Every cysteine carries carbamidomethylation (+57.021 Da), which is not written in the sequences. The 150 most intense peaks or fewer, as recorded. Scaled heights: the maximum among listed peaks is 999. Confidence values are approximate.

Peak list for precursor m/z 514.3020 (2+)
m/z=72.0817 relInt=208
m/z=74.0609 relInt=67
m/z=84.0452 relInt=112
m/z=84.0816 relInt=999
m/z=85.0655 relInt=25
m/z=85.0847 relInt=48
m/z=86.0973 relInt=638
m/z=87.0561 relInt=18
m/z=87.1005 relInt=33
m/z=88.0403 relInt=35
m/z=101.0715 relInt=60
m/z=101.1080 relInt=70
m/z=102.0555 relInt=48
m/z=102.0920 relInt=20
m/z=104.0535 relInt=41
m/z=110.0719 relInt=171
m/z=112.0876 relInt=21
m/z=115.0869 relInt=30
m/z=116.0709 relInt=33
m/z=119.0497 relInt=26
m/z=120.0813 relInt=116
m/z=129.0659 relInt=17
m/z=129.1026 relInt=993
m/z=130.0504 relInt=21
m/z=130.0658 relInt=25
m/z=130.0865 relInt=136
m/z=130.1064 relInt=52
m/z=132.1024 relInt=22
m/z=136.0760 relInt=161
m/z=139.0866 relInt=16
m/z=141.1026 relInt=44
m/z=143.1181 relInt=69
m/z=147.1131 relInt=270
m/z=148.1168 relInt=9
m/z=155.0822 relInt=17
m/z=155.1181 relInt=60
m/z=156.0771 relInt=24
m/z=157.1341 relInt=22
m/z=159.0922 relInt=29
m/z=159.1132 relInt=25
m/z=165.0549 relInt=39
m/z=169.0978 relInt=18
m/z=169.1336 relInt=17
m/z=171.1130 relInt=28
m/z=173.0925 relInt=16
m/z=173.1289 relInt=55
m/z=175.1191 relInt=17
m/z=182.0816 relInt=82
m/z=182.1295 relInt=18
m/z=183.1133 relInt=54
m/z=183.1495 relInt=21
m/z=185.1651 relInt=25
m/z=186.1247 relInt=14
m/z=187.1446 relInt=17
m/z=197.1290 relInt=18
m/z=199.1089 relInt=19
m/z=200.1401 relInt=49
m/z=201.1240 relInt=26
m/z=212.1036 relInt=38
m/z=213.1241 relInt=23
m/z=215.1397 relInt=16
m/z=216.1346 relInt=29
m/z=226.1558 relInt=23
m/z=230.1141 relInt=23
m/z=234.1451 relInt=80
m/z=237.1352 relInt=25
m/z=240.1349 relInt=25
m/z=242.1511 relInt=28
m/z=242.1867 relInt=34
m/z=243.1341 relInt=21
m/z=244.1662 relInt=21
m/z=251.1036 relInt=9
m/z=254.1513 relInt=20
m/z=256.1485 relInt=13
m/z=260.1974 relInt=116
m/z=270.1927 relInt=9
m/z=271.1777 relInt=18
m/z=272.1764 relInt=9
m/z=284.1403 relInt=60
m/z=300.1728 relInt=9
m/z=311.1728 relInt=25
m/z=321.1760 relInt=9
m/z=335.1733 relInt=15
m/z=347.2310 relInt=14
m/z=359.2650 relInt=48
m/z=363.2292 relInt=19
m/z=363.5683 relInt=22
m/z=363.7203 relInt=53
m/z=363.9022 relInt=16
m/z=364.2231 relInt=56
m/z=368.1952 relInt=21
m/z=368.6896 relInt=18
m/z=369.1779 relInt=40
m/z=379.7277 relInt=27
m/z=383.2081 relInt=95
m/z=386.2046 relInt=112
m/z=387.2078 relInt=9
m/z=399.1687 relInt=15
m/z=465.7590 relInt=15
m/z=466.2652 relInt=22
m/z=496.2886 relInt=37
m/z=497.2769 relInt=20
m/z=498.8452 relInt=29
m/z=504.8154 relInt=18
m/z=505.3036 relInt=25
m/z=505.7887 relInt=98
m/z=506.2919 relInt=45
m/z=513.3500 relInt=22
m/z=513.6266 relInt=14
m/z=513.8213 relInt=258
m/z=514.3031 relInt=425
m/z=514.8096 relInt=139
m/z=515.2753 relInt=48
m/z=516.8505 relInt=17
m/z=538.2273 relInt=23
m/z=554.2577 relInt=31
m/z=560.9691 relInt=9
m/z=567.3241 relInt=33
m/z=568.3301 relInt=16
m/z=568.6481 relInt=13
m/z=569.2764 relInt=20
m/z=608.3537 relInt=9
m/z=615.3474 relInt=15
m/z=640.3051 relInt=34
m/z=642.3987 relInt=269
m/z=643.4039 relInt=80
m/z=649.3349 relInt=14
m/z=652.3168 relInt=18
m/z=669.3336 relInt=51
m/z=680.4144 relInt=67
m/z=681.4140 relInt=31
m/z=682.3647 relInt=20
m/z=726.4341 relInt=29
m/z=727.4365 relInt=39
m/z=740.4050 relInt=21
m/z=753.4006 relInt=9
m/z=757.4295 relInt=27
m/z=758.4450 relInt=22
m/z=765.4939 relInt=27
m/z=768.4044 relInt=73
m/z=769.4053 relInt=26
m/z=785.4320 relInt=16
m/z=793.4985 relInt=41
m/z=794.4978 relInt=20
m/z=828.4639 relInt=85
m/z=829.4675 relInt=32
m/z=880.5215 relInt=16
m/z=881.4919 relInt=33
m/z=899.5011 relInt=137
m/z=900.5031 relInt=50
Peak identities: 72.0817: immonium V, 84.0816: immonium K-NH3, 85.0847: immonium K-NH3 isotope, 86.0973: immonium L/I, 87.1005: immonium L/I isotope, 88.0403: immonium D, 101.1080: a1, 129.1026: y1-H2O, 130.0865: y1-NH3, 147.1131: y1, 148.1168: y1 isotope, 159.0922: immonium W, 182.1295: b2-H2O, 183.1133: b2-NH3, 200.1401: b2, 242.1867: y2-H2O, 254.1513: b3-NH3, 260.1974: y2, 271.1777: b3, 335.1733: b6++, 359.2650: y3, 368.1952: b4-H2O, 369.1779: b4-NH3, 383.2081: int. PWV, 386.2046: b4, 387.2078: b4 isotope, 399.1687: int. DPW, 505.7887: p-NH3++, 506.2919: p-NH3++ isotope, 514.3031: p++, 514.8096: p++ isotope, 642.3987: y5, 643.4039: y5 isotope, 652.3168: b6-NH3, 669.3336: b6, 740.4050: y6-NH3, 757.4295: y6, 768.4044: b7, 769.4053: b7 isotope, 828.4639: y7, 829.4675: y7 isotope, 881.4919: b8, 899.5011: y8, 900.5031: y8 isotope
Best candidate: KAADPWVLK
ID confidence: confident
Monoisotopic mass: 1026.5862 Da
Cleavages seen: 7 of 8

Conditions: Sample species: Homo sapiens. Fragmentation by HCD.